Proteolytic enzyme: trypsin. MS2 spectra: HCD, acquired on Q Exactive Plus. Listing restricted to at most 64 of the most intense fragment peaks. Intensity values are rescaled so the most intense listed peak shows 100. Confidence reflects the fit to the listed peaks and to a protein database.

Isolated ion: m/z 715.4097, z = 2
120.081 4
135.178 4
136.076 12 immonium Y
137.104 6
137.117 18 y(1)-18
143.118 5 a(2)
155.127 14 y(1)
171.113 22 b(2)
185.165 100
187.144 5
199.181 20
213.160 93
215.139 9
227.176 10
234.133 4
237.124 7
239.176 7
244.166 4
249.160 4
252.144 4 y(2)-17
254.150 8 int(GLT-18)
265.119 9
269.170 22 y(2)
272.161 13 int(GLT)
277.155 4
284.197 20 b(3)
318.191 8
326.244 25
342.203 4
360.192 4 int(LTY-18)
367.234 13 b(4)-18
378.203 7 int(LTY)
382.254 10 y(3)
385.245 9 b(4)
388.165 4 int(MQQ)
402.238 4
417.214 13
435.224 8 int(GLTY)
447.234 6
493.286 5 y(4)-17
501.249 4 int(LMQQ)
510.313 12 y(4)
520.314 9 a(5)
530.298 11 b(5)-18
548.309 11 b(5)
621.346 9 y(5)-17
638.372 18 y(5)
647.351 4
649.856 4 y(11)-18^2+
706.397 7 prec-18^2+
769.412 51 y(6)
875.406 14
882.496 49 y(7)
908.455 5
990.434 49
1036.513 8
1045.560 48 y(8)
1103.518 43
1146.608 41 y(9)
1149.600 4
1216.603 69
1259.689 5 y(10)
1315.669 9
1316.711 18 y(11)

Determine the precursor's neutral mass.
Using (m/z − 1.00728) × 2, the mass is 1428.805 Da.

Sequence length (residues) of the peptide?
12 residues long.

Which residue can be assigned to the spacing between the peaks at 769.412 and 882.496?
The match is leucine or isoleucine (L/I): gap 113.084, residue mass 113.084.

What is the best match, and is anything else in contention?
IGLTYLMQQLNK(+8.01)
Est. probability: 90%

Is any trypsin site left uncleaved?
There are none.

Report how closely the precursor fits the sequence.
The error is +11.1 ppm, given a calculated m/z of 715.4018.

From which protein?
Nuclear autoantigenic sperm protein homolog (Nasp, Q9I7K6), residues 332 to 343.

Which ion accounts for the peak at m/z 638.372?
At m/z 638.372 the ion is y(5), which denotes the last 5 residues (QQLNK), charge 1+.